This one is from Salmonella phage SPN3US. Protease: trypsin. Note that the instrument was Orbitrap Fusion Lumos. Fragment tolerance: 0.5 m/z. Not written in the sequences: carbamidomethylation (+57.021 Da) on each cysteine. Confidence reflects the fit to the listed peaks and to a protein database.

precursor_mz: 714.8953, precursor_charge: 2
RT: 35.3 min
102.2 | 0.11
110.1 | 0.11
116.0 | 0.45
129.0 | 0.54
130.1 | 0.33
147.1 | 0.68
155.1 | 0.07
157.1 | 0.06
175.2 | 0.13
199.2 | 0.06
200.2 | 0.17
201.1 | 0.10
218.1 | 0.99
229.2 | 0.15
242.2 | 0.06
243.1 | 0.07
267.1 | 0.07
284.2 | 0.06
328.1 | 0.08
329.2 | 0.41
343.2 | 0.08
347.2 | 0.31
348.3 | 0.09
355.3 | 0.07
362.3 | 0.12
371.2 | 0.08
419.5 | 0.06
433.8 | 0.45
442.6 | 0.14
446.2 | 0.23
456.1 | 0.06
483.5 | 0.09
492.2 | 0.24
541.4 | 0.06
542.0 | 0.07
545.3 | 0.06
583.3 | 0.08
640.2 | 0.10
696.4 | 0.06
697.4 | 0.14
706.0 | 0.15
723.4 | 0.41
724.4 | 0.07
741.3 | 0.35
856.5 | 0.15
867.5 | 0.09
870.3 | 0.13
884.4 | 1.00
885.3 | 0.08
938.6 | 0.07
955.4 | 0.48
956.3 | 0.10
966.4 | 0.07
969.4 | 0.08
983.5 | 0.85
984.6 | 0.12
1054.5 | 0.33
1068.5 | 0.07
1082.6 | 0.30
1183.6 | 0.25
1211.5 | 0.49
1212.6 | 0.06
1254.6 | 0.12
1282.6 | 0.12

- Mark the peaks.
  147.1 y1
218.1 y2
347.2 y3
446.2 y4
545.3 y5
583.3 b5
640.2 b6
741.3 b7
371.2 b7 2+
884.4 b8
442.6 b8 2+
983.5 b9
492.2 b9 2+
1082.6 b10
1211.5 b11
1282.6 b12
723.4 b7-H2O
867.5 b8-NH3
966.4 b9-NH3
129.0 a1
242.2 a2
1183.6 a11
1254.6 y12-H2O or a12
706.0 parent-H2O 2+
885.3 b8 M+1
984.6 b9 M+1
1212.6 b11 M+1

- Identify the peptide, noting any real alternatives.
  RIQNAGTE[Methyl]VVEAK
Confidence: probable, 90%